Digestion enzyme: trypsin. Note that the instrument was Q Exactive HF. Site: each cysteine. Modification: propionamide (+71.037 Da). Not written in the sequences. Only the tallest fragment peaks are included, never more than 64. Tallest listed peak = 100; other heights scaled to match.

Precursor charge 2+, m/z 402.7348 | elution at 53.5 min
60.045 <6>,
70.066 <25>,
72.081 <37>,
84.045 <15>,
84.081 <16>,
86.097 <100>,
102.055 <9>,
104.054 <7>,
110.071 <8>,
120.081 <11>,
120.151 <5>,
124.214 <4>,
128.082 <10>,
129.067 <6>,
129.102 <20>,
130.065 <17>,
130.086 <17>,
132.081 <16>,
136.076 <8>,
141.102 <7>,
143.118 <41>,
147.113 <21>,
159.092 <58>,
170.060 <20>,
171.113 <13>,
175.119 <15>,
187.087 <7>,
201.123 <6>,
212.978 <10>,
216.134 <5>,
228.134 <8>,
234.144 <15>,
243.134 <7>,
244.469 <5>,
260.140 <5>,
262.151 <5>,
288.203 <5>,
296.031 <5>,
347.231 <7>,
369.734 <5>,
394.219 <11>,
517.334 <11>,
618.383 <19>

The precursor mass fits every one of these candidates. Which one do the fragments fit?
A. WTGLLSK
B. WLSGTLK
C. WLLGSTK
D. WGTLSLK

A.

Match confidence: 0.99
Peaks accounted for: 86.097 [L/I immonium], 159.092 [W immonium], 143.118 [int. GL-CO], 147.113 [y1], 129.102 [y1-H2O], 618.383 [y6], 130.086 [y1-NH3], 84.081 [K-NH3 immonium], 234.144 [y2], 171.113 [int. GL], 517.334 [y5], 394.219 [p-NH3 2+], 347.231 [y3], 60.045 [S immonium], 201.123 [int. LS], 216.134 [y2-H2O], 260.140 [a2]